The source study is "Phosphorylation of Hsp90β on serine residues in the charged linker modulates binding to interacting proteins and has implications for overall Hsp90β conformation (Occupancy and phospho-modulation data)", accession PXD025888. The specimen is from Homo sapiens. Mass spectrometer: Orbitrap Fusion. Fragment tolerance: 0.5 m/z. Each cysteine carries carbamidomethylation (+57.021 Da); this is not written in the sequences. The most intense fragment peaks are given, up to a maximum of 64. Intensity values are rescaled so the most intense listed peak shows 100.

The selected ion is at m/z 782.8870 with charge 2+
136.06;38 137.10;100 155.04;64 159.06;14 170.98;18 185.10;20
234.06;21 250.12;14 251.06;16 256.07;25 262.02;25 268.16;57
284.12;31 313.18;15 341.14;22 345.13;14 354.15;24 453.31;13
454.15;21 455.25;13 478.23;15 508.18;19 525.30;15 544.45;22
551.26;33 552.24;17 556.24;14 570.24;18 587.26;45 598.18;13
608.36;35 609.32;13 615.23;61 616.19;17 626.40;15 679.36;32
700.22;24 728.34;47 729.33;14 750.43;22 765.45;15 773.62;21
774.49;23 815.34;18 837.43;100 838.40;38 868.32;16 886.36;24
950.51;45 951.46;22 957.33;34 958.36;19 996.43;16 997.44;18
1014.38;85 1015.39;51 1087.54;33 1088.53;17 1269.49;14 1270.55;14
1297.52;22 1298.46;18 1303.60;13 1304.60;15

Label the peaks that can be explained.
155.04 is y1, 268.16 is y2, 454.15 is y3, 551.26 is y4, 608.36 is y5, 679.36 is y6, 750.43 is y7, 837.43 is y8, 950.51 is y9, 1087.54 is y10, 544.45 is y10^2, 1303.60 is y12, 262.02 is b2, 478.23 is b4, 615.23 is b5, 728.34 is b6, 815.34 is b7, 886.36 is b8, 957.33 is b9, 1014.38 is b10, 556.24 is b11^2, 1297.52 is b12, 137.10 is y1-18, 250.12 is y2-18, 251.06 is y2-17, 345.13 is b3-18, 868.32 is b8-18, 996.43 is b10-18, 234.06 is a2, 700.22 is a6, 1269.49 is a12, 159.06 is imm W, 609.32 is y5+i, 616.19 is b5+i, 729.33 is b6+i, 838.40 is y8+i, 951.46 is y9+i, 958.36 is b9+i, 1015.39 is b10+i, 1088.53 is y10+i, 1298.46 is b12+i

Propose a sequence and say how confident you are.
CTTDHISAAGPWLK[Label:13C(6)15N(2)]
Match confidence: 0.99
Close rivals: none close

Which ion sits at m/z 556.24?
The signal at m/z 556.24 corresponds to b11^2, namely the first 11 residues (CTTDHISAAGP), charge 2+.

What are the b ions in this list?
b2, b4, b5, b6, b7, b8, b9, b10, b11 and b12.

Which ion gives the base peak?
The ion observed at m/z 137.10 is y1-18. It represents the last residue (K), charge 1+ after loss of water.

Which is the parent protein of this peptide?
Aconitate hydratase, mitochondrial (ACO2, Q99798), residues 592 to 605.